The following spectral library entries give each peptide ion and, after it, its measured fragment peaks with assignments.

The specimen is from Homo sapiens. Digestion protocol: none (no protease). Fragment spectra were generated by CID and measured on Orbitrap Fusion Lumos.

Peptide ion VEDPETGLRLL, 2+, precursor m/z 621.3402
peak_mz:178.253 rel_int:1000
peak_mz:178.263 rel_int:537
peak_mz:229.119 rel_int:65 label:b(2)
peak_mz:344.145 rel_int:105 label:b(3)
peak_mz:349.474 rel_int:16
peak_mz:353.890 rel_int:15
peak_mz:401.287 rel_int:125 label:y(3)
peak_mz:436.250 rel_int:56
peak_mz:447.191 rel_int:16
peak_mz:449.774 rel_int:48 label:y(8)++
peak_mz:454.260 rel_int:358
peak_mz:498.285 rel_int:18 label:y(9)-H2O++
peak_mz:499.254 rel_int:18 label:b(9)++
peak_mz:507.288 rel_int:84 label:y(9)++
peak_mz:530.778 rel_int:26
peak_mz:545.117 rel_int:19
peak_mz:555.795 rel_int:89 label:b(10)++
peak_mz:557.220 rel_int:15
peak_mz:560.861 rel_int:17
peak_mz:570.242 rel_int:51 label:b(5)
peak_mz:571.394 rel_int:63 label:y(5)
peak_mz:581.834 rel_int:19
peak_mz:583.940 rel_int:16
peak_mz:585.310 rel_int:23
peak_mz:586.256 rel_int:16
peak_mz:593.313 rel_int:17
peak_mz:597.316 rel_int:23
peak_mz:599.240 rel_int:21
peak_mz:602.025 rel_int:18
peak_mz:602.630 rel_int:16
peak_mz:603.236 rel_int:27
peak_mz:603.320 rel_int:151
peak_mz:603.812 rel_int:23
peak_mz:604.356 rel_int:668
peak_mz:604.689 rel_int:24
peak_mz:605.933 rel_int:49
peak_mz:629.877 rel_int:24
peak_mz:639.095 rel_int:18
peak_mz:639.154 rel_int:21
peak_mz:640.640 rel_int:62
peak_mz:642.550 rel_int:21
peak_mz:643.431 rel_int:18
peak_mz:647.667 rel_int:17
peak_mz:654.857 rel_int:22
peak_mz:662.469 rel_int:43
peak_mz:669.763 rel_int:20
peak_mz:671.291 rel_int:22 label:b(6)
peak_mz:672.445 rel_int:54 label:y(6)
peak_mz:675.265 rel_int:23
peak_mz:687.839 rel_int:24
peak_mz:692.469 rel_int:25
peak_mz:696.347 rel_int:21
peak_mz:713.597 rel_int:18
peak_mz:719.491 rel_int:17
peak_mz:727.221 rel_int:20
peak_mz:728.316 rel_int:17 label:b(7)
peak_mz:751.368 rel_int:20
peak_mz:841.397 rel_int:88 label:b(8)
peak_mz:897.493 rel_int:48
peak_mz:898.540 rel_int:250 label:y(8)
peak_mz:944.468 rel_int:19
peak_mz:997.500 rel_int:70 label:b(9)
peak_mz:1013.567 rel_int:158 label:y(9)
peak_mz:1060.549 rel_int:20
Assignment confidence: 99%

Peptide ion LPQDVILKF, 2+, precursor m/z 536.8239
peak_mz:151.084 rel_int:81
peak_mz:166.086 rel_int:47 label:y(1)
peak_mz:178.263 rel_int:95
peak_mz:242.186 rel_int:82 label:internal LK
peak_mz:245.186 rel_int:47
peak_mz:281.051 rel_int:317
peak_mz:294.180 rel_int:181 label:y(2)
peak_mz:299.061 rel_int:208
peak_mz:341.145 rel_int:60 label:internal PQD
peak_mz:376.190 rel_int:46
peak_mz:389.203 rel_int:55
peak_mz:407.265 rel_int:107 label:y(3)
peak_mz:414.097 rel_int:56
peak_mz:414.200 rel_int:23
peak_mz:415.034 rel_int:43
peak_mz:422.748 rel_int:106 label:y(7)-H2O++
peak_mz:424.081 rel_int:115
peak_mz:439.219 rel_int:27
peak_mz:441.268 rel_int:24 label:internal DVIL
peak_mz:451.193 rel_int:27
peak_mz:452.195 rel_int:146
peak_mz:454.228 rel_int:58 label:b(4)
peak_mz:462.178 rel_int:48
peak_mz:463.222 rel_int:173
peak_mz:463.287 rel_int:126
peak_mz:476.300 rel_int:45
peak_mz:480.281 rel_int:1000 label:y(8)++
peak_mz:483.190 rel_int:68
peak_mz:502.288 rel_int:64
peak_mz:503.107 rel_int:346
peak_mz:504.107 rel_int:347
peak_mz:505.188 rel_int:55
peak_mz:514.188 rel_int:232
peak_mz:514.285 rel_int:46
peak_mz:518.203 rel_int:41
peak_mz:519.138 rel_int:580
peak_mz:519.215 rel_int:87
peak_mz:519.253 rel_int:61
peak_mz:519.292 rel_int:36
peak_mz:520.348 rel_int:99 label:y(4)
peak_mz:553.298 rel_int:146 label:b(5)
peak_mz:554.353 rel_int:44
peak_mz:558.255 rel_int:61
peak_mz:572.270 rel_int:88
peak_mz:584.341 rel_int:25
peak_mz:610.287 rel_int:164
peak_mz:619.415 rel_int:76 label:y(5)
peak_mz:666.382 rel_int:332 label:b(6)
peak_mz:685.354 rel_int:107
peak_mz:697.318 rel_int:26
peak_mz:734.442 rel_int:121 label:y(6)
peak_mz:751.470 rel_int:63 label:a(7)
peak_mz:761.457 rel_int:91 label:b(7)-H2O
peak_mz:779.465 rel_int:537 label:b(7)
peak_mz:810.260 rel_int:53
peak_mz:813.415 rel_int:132
peak_mz:821.457 rel_int:46
peak_mz:828.273 rel_int:26
peak_mz:828.518 rel_int:54
peak_mz:862.503 rel_int:206 label:y(7)
peak_mz:907.559 rel_int:236 label:b(8)
peak_mz:941.355 rel_int:24
peak_mz:942.454 rel_int:112
peak_mz:959.552 rel_int:95 label:y(8)
Assignment confidence: 99%

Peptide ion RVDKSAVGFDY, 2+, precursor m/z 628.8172
peak_mz:178.254 rel_int:590
peak_mz:178.264 rel_int:190
peak_mz:184.169 rel_int:14
peak_mz:227.139 rel_int:30
peak_mz:245.149 rel_int:31
peak_mz:251.103 rel_int:14
peak_mz:263.104 rel_int:30 label:internal FD
peak_mz:297.109 rel_int:135 label:y(2)
peak_mz:302.196 rel_int:29
peak_mz:309.217 rel_int:15
peak_mz:320.125 rel_int:77 label:internal GFD
peak_mz:327.228 rel_int:134
peak_mz:364.724 rel_int:37
peak_mz:371.204 rel_int:137 label:b(3)
peak_mz:385.270 rel_int:67
peak_mz:414.267 rel_int:14
peak_mz:415.219 rel_int:31
peak_mz:419.194 rel_int:38 label:internal VGFD
peak_mz:426.266 rel_int:15
peak_mz:445.255 rel_int:16
peak_mz:449.252 rel_int:16
peak_mz:462.285 rel_int:43
peak_mz:464.747 rel_int:30
peak_mz:466.770 rel_int:127
peak_mz:467.348 rel_int:46
peak_mz:471.762 rel_int:98 label:b(9)-H2O++
peak_mz:480.768 rel_int:94 label:b(9)++
peak_mz:483.189 rel_int:35 label:y(4)-H2O
peak_mz:488.746 rel_int:30
peak_mz:499.300 rel_int:115 label:b(4)
peak_mz:501.200 rel_int:33 label:y(4)
peak_mz:514.766 rel_int:49
peak_mz:524.283 rel_int:69
peak_mz:528.330 rel_int:68
peak_mz:529.276 rel_int:112 label:b(10)-H2O++
peak_mz:538.281 rel_int:1000 label:b(10)++
peak_mz:547.287 rel_int:175
peak_mz:550.312 rel_int:32
peak_mz:576.314 rel_int:14
peak_mz:586.330 rel_int:29 label:b(5)
peak_mz:593.327 rel_int:14
peak_mz:597.301 rel_int:13
peak_mz:600.268 rel_int:67 label:y(5)
peak_mz:603.698 rel_int:26
peak_mz:605.337 rel_int:15
peak_mz:606.548 rel_int:16
peak_mz:610.408 rel_int:32
peak_mz:611.226 rel_int:14
peak_mz:611.293 rel_int:54
peak_mz:644.763 rel_int:27
peak_mz:657.371 rel_int:172 label:b(6)
peak_mz:671.309 rel_int:14 label:y(6)
peak_mz:674.399 rel_int:16
peak_mz:703.390 rel_int:32
peak_mz:705.357 rel_int:14
peak_mz:728.446 rel_int:52 label:a(7)
peak_mz:756.438 rel_int:452 label:b(7)
peak_mz:766.110 rel_int:13
peak_mz:790.422 rel_int:13
peak_mz:813.459 rel_int:122 label:b(8)
peak_mz:861.462 rel_int:32
peak_mz:886.435 rel_int:81 label:y(8)
peak_mz:928.487 rel_int:14
peak_mz:960.530 rel_int:57 label:b(9)
Assignment confidence: 99%